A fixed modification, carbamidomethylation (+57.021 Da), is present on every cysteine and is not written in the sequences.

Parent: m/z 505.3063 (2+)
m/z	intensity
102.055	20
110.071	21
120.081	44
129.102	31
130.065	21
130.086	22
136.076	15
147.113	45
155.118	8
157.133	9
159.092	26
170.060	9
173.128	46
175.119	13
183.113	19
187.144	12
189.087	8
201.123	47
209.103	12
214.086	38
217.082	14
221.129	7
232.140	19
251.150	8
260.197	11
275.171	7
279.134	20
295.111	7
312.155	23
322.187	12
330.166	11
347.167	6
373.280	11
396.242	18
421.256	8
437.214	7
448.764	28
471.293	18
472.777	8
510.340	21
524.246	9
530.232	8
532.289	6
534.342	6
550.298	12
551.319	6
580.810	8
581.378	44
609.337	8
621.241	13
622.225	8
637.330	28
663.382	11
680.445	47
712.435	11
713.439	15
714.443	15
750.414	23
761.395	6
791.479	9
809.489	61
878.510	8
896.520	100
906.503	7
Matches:
1) LSEVAHLLK (very strong)
Mods: none | Calculated mass: 1008.5968 Da | Share of listed intensity explained: 64% | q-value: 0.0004 | Residues whose order the peaks leave open: none
Fragment annotation: 102.06 is Imm-E, 110.07 is Imm-H, 129.10 is y1-18, 130.09 is y1-17, 147.11 is y1, 173.13 is a2, 183.11 is b2-18, 189.09 is int SE-28, 201.12 is b2, 209.10 is int AH, 217.08 is int SE, 251.15 is int HL, 260.20 is y2, 312.16 is b3-18, 322.19 is int AHL, 330.17 is b3, 373.28 is y3, 396.24 is y7-18^2, 421.26 is int VAHL, 437.21 is int EVAH, 448.76 is y8^2, 510.34 is y4, 581.38 is y5, 609.34 is a6, 637.33 is b6, 680.45 is y6, 750.41 is b7, 791.48 is y7-18, 809.49 is y7, 878.51 is y8-18, 896.52 is y8

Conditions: Peptides were produced with trypsin as the protease. Fragmentation was carried out by HCD, with Orbitrap Exploris 480 as the instrument.